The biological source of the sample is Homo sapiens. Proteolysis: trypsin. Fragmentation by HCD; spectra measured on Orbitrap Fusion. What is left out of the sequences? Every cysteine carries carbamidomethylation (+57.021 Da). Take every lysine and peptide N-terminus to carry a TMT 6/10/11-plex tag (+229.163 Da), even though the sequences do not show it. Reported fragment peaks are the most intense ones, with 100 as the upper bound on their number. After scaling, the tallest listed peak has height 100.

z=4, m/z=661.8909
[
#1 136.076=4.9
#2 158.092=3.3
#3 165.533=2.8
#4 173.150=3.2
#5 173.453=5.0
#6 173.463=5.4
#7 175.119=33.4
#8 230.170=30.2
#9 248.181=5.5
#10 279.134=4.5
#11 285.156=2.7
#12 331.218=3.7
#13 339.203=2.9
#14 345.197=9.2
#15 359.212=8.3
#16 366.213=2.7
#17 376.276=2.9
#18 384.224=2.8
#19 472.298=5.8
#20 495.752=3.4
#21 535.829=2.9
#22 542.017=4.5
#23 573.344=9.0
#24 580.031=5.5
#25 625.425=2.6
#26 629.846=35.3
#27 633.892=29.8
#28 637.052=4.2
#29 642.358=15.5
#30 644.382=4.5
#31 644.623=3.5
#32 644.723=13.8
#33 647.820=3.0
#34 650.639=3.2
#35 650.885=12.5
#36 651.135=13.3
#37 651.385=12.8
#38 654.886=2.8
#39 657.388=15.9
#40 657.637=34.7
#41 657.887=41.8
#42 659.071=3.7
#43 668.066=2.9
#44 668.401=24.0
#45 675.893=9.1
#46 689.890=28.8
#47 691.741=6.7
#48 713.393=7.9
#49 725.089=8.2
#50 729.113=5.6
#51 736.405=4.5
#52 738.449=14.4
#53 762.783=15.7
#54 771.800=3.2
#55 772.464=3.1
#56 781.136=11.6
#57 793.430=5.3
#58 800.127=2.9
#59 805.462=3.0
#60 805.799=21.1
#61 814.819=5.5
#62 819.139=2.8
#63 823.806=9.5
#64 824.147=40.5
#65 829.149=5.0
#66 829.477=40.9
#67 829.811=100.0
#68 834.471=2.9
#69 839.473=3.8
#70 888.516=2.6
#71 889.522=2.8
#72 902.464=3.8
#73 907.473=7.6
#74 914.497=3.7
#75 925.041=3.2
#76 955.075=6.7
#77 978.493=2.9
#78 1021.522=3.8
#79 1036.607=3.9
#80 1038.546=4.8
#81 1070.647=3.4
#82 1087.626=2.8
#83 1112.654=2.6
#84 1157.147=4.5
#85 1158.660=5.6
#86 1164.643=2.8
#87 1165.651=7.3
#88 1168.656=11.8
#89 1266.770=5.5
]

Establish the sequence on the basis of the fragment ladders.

For precursor m/z 661.8909 and charge 4+: neutral mass 2643.534 Da.

y ions: C-terminus first, starting mass water plus a proton (19.018):
y1 175.119: +156.101 = R
y? 642.358: +467.239 = a gap, not read here
y? 713.393: +71.035 = A
y? 1070.647: +357.254 = K(+229.16)
y? 1266.770: +196.123 = perhaps P + V (order unknown)
Between the last y ion and the whole peptide (MH+): 1377.77 = a gap, not read here

b series from the N-terminal end, starting value H+ (1.007):
b1 359.212: +358.205 = E with the terminal +229.16
b2 472.298: +113.086 = L/I
b3 573.344: +101.046 = T
b4 736.405: +163.061 = Y
b5 793.430: +57.025 = G
b6 907.473: +114.043 = N
b7 1021.522: +114.049 = N

Given the precursor mass, the b ion at 1021.522 and the y ion at 1266.770 break bonds that are 357.26 apart: K(+229.16)

Combined: ELTYGNNK[196.123]KA[467.239]R. These steps give only the mass of each gap. L stands for leucine or isoleucine, which have the same mass.

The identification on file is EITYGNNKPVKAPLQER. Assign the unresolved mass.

196.123: PV, 196.121 by calculation
467.239: PLQE, 467.238 by calculation
Its calculated mass is 2643.532 Da, and the precursor gives 2643.534.

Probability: 0.99
Annotation: 136.076 imm. Y; 158.092 y(1)-NH3; 175.119 y(1); 230.170 cleaved tag; 331.218 a(1); 339.203 PLQ internal; 359.212 b(1); 472.298 b(2); 535.829 y(7) 2+; 542.017 y(10) 3+; 573.344 b(3); 580.031 y(11) 3+; 625.425 PVKA internal; 633.892 y(9) 2+; 637.052 y(13) 3+; 642.358 y(5); 644.723 b(11) 3+; 657.388 prec-H2O 4+; 657.637 prec-NH3 4+; 657.887 prec-NH3 4+ isotope; 668.401 b(12) 3+; 689.890 b(8) 2+; 713.393 y(6); 725.089 y(15) 3+; 736.405 b(4); 738.449 b(14) 3+; 762.783 y(16) 3+; 781.136 b(15) 3+; 793.430 b(5); 824.147 b(16) 3+; 907.473 b(6); 955.075 y(13) 2+; 1021.522 b(7); 1036.607 y(14) 2+; 1070.647 y(7); 1266.770 y(9)